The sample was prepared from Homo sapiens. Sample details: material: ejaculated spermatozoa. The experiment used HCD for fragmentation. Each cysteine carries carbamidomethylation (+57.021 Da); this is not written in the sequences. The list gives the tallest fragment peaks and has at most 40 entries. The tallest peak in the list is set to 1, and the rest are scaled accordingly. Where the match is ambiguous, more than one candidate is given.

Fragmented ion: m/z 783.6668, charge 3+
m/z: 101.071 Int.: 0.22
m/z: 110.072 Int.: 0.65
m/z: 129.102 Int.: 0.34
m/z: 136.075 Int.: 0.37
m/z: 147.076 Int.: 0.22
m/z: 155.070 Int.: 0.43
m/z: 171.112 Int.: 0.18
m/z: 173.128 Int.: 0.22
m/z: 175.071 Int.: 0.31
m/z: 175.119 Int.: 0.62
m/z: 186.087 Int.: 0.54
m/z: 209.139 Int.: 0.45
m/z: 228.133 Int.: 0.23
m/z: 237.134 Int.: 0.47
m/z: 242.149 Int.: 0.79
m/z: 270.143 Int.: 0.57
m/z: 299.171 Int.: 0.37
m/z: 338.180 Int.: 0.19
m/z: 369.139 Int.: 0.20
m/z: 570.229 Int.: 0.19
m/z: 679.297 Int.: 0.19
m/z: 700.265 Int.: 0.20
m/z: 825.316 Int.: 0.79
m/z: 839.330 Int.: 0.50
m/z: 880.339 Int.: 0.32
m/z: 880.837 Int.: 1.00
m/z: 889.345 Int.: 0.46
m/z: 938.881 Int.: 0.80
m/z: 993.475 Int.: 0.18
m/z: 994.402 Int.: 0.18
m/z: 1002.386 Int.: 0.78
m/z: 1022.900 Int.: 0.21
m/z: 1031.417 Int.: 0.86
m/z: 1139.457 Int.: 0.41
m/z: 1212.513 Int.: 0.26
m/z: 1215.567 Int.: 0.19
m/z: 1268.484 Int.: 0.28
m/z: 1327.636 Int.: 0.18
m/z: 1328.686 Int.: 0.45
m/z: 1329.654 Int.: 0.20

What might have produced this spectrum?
{"SSIGQVQSYMEHYCNSSTDR": 0.99}

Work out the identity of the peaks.
immonium Q 101.071 | immonium H 110.072 | immonium Y 136.075 | a2+ 147.076 | internal IG 171.112 | b2+ 175.071 | y1+ 175.119 | internal GQ 186.087 | internal QV 228.133 | b3-H2O+ 270.143 | internal IGQ 299.171 | y9++ 570.229 | y6+ 679.297 | y11++ 700.265 | y13++ 825.316 | y7+ 839.330 | y14-H2O++ 880.339 | y14-NH3++ 880.837 | y14++ 889.345 | y15++ 938.881 | y16-NH3++ 994.402 | y8+ 1002.386 | y17-NH3++ 1022.900 | y17++ 1031.417 | y9+ 1139.457 | y10+ 1268.484

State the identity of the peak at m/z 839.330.
Peak m/z 839.330 -> y7+: the last 7 residues (CNSSTDR), charge 1+.

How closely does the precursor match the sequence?
theoretical_mz=783.6672; error=-0.5 ppm.

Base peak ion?
m/z 880.837 represents y14-NH3++, namely the last 14 residues (QSYMEHYCNSSTDR), charge 2+ after loss of ammonia.